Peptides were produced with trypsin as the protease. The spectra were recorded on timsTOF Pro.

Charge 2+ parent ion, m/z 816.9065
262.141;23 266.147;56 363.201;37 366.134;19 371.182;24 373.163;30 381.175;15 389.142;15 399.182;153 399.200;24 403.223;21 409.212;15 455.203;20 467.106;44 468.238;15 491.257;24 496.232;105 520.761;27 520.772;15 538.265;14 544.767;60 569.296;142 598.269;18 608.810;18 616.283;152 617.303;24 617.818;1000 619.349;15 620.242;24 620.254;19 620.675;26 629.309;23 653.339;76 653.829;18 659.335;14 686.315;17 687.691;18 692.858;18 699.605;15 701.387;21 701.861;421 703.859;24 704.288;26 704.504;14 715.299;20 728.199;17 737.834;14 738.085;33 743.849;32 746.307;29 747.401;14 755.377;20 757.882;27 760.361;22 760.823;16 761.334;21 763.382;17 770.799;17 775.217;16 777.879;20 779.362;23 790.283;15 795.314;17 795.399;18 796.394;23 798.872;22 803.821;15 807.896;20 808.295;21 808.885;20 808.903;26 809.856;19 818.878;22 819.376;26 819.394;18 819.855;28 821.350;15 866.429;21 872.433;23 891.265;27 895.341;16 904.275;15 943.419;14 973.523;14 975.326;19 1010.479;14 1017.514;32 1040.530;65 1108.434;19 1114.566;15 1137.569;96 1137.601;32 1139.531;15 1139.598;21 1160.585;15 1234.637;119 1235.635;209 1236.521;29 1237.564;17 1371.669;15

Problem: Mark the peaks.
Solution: 617.818 y12++; 701.861 y14++; 399.182 b4; 616.283 y5; 569.296 y11++; 1234.637 y12; 496.232 b5; 653.339 y13++; 1040.530 y10; 266.147 PAP internal; 363.201 PAPP internal; 1137.601 y11; 743.849 b15++; 1017.514 b11; 373.163 y3-H2O; 757.882 y15-NH3++; 491.257 PPPAGA internal; 262.141 y2; 872.433 y8; 807.896 parent-H2O++; 608.810 y12-H2O++; 598.269 y5-H2O; 692.858 y14-H2O++; 520.772 y10++; 381.175 b4-H2O; 1114.566 b12; 1371.669 b14; 468.238 a5

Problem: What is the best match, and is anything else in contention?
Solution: TEPAPPPAGAKPQEDK (confident, 99%)

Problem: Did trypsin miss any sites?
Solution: None present.

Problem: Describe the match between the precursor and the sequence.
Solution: -10.4 ppm, based on a calculated m/z of 816.9150.

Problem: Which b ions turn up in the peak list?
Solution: b4, b5, b11, b12, b14 and b15.

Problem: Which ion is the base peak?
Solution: m/z 617.818 = y12++; the last 12 residues (PPPAGAKPQEDK), charge 2+.